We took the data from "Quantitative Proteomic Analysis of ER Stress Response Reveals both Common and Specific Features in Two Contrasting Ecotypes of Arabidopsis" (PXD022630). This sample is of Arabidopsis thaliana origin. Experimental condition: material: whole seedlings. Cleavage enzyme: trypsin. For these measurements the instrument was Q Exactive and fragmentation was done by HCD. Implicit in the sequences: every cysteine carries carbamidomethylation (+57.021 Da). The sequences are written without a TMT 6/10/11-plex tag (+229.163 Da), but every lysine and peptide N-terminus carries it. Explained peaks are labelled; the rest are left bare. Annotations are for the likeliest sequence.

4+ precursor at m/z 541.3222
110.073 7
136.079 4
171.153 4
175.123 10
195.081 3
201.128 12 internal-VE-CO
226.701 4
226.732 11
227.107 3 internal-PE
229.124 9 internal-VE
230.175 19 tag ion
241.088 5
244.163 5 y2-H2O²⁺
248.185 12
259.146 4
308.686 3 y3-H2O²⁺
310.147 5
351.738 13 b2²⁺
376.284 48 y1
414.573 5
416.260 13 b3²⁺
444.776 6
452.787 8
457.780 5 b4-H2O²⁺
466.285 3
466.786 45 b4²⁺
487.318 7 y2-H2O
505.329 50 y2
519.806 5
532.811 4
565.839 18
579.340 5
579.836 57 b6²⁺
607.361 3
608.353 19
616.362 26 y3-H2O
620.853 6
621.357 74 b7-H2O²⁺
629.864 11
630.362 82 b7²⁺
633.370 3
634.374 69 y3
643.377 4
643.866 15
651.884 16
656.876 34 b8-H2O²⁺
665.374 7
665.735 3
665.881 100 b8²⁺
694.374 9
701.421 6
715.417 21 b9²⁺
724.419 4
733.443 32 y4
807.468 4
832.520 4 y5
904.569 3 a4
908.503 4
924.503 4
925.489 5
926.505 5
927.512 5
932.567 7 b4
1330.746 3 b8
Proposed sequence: KDETPETAVVEEK
Match probability: 0.99
PTMs: only the fixed ones | Chemical formula: C86[13C]12H163N18[15N]3O32 | Theoretical neutral mass: 2161.2087 Da | Error: +23.6 ppm | Explained intensity: 74% | Bonds covered: 10 of 12 | Order taken from the database: K1-D2, P5-E6